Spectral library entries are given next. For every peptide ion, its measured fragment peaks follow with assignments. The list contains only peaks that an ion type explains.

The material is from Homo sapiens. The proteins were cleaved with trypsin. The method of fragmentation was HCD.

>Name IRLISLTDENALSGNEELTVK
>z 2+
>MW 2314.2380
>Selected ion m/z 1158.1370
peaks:
x=129.102 y=17 y1-H2O
x=130.086 y=29 y1-NH3
x=147.113 y=67 y1
x=244.095 y=14 internal EN
x=246.181 y=84 y2
x=253.168 y=18 b2-NH3
x=270.193 y=11 b2
x=347.228 y=100 y3
x=366.252 y=21 b3-NH3
x=460.311 y=53 y4
x=496.367 y=30 b4
x=589.367 y=26 y5
x=696.480 y=36 b6
x=912.553 y=60 b8
x=976.506 y=49 y9
x=1149.120 y=49 prec-H2O^2
x=1149.617 y=86 prec-NH3^2
x=1155.635 y=36 b10
x=1226.679 y=56 b11
x=1403.704 y=46 y13
Assignment confidence: highly likely

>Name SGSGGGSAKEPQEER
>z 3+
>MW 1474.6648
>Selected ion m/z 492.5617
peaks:
x=117.065 y=46 a2
x=145.060 y=81 b2
x=175.118 y=17 y1
x=232.094 y=16 b3
x=329.659 y=34 y5^2
x=594.286 y=44 y11^2
x=622.797 y=99 y12^2
x=657.300 y=18 y13-H2O^2
x=658.314 y=100 y5
x=666.311 y=58 y13^2
x=694.828 y=26 y14^2
x=787.351 y=34 y6
x=915.452 y=20 y7
Assignment confidence: almost certain

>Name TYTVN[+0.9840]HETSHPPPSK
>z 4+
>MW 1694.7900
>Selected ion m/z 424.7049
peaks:
x=102.055 y=10 imm E
x=110.072 y=68 imm H
x=129.102 y=59 y1-H2O
x=130.086 y=27 y1-NH3
x=136.076 y=49 imm Y
x=147.113 y=27 y1
x=173.128 y=57 internal TV-CO
x=195.113 y=7 internal PP
x=201.123 y=16 internal TV
x=225.098 y=6 internal SH
x=234.145 y=10 y2
x=237.123 y=100 a2
x=249.098 y=9 internal HE-H2O
x=253.093 y=11 internal N[+0.9840]H
x=263.155 y=33 y5^2
x=265.119 y=9 b2
x=267.109 y=6 internal HE
x=331.197 y=20 y3
x=428.250 y=42 y4
x=444.218 y=12 y12^3
x=477.900 y=10 y13^3
x=525.303 y=56 y5
x=558.775 y=8 y10^2
x=616.286 y=18 y11^2
Assignment confidence: almost certain

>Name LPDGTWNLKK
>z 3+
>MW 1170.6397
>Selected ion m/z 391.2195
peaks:
x=129.102 y=100 y1-H2O
x=130.086 y=31 y1-NH3
x=147.112 y=57 y1
x=159.091 y=40 imm W
x=183.150 y=12 a2
x=270.108 y=15 internal PDG
x=275.207 y=29 y2
x=353.524 y=77 y9^3
x=388.290 y=22 y3
x=423.743 y=22 y7^2
x=472.251 y=11 y8-H2O^2
x=481.258 y=42 y8^2
x=502.332 y=35 y4
x=529.783 y=51 y9^2
x=688.415 y=30 y5
x=846.479 y=32 y7
x=961.502 y=63 y8
Assignment confidence: almost certain

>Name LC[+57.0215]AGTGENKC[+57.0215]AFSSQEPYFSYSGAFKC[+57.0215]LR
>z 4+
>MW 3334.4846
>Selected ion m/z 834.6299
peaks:
x=101.071 y=7 imm Q
x=120.081 y=20 imm F
x=133.043 y=8 imm C(cam)
x=136.076 y=16 imm Y
x=175.119 y=9 y1
x=204.080 y=6 internal C[+57.0215]A-CO
x=216.098 y=8 internal SQ
x=232.075 y=7 internal C[+57.0215]A
x=233.129 y=12 internal PY-CO
x=246.127 y=19 a2
x=258.109 y=7 internal QE
x=261.123 y=13 internal PY
x=274.122 y=57 b2
x=345.163 y=11 b3
x=408.192 y=6 internal PYF
x=432.172 y=6 internal SSQE
x=448.234 y=9 y3
x=469.748 y=5 y8^2
x=532.595 y=8 y13^3
x=551.280 y=6 y9^2
x=576.329 y=7 y4
x=594.795 y=11 y10^2
x=668.330 y=17 y11^2
x=723.399 y=9 y5
x=749.866 y=7 y12^2
x=750.365 y=7 y12^2 M+1
x=798.388 y=100 y13^2
x=851.457 y=18 y7
x=853.903 y=12 y14-H2O^2
x=862.909 y=19 y14^2
x=918.424 y=10 y15-NH3^2
x=926.934 y=6 y15^2
x=927.442 y=9 y15^2 M+1
x=938.492 y=27 y8
x=945.100 y=7 y24^3
x=970.454 y=16 y16^2
x=997.792 y=14 y26^3
x=1005.462 y=6 y17-NH3^2
x=1013.971 y=24 y17^2
x=1021.464 y=34 y27^3
x=1087.505 y=10 y18^2
x=1101.552 y=16 y9
x=1162.502 y=6 b11
x=1188.583 y=29 y10
x=1203.043 y=6 y20^2
x=1335.652 y=13 y11
x=1595.772 y=17 y13
Assignment confidence: almost certain